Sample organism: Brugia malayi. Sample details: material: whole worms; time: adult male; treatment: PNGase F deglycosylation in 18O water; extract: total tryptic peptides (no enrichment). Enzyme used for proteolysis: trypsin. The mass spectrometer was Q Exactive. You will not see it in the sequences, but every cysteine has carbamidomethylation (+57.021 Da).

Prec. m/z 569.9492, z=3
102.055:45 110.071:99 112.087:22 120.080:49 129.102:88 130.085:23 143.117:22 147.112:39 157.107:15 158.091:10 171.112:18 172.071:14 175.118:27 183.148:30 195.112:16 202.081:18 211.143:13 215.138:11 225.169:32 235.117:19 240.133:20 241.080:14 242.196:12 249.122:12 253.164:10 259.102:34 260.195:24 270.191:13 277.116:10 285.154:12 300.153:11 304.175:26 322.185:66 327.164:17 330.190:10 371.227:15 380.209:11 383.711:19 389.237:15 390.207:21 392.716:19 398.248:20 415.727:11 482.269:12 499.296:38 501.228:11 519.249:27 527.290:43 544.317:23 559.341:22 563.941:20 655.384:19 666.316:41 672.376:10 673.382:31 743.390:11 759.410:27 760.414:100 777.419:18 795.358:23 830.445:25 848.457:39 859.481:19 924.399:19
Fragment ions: 120.080 [immonium F], 102.055 [immonium E], 527.290 [b4+], 666.316 [y5+], 499.296 [a4+], 175.118 [y1+], 519.249 [y4+], 795.358 [y6+], 112.087 [immonium R-NH3], 390.207 [y3+], 398.248 [b3+], 563.941 [p-H2O+++], 655.384 [b5+], 924.399 [y7+], 383.711 [b6-H2O++], 392.716 [b6++], 157.107 [y1-H2O+], 270.191 [b2+], 242.196 [a2+], 158.091 [y1-NH3+], 253.164 [b2-NH3+]
Assignment: RIQEKEEEFENTR
How sure: 0.99
PTMs: none | Monoisotopic mass: 1706.8224 Da | Error: +2.0 ppm | Explained intensity: 32% | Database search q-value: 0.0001 | Residues the ladder does not order: R1-I2, N11-T12
Further peaks fit a co-eluting peptide: AIHPIGTSAVSNGIEIK, charge 3, m/z 569.65; its peaks: 147.112 [y1+], 260.195 [y2+], 322.185 [b3+], 389.237 [y3+], 559.341 [y5+], 673.382 [y6+], 760.414 [y7+], 777.419 [b8+], 848.457 [b9+], 859.481 [y8+]